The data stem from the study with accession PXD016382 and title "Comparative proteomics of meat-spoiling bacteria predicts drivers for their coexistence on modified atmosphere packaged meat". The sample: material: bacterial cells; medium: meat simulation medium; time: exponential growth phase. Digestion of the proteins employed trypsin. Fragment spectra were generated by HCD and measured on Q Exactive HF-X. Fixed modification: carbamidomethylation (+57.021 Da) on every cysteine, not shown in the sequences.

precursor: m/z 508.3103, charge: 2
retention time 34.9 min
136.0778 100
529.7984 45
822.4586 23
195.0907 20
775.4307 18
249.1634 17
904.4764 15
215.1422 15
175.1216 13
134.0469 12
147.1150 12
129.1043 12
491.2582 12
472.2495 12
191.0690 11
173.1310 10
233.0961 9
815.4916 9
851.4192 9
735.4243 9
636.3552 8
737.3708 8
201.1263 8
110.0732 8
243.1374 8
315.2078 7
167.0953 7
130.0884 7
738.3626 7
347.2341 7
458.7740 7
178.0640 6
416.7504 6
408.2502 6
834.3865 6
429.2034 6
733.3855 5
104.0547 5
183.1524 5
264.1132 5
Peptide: VTMQIKPAK
Confidence: 70%
Labelled peaks: 147.12 y(1), 129.10 y(1)-18, 173.13 a(2), 815.49 y(7), 201.13 b(2), 315.21 y(3), 130.09 y(1)-17, 458.77 y(8)^2, 408.25 y(7)^2, 104.05 imm M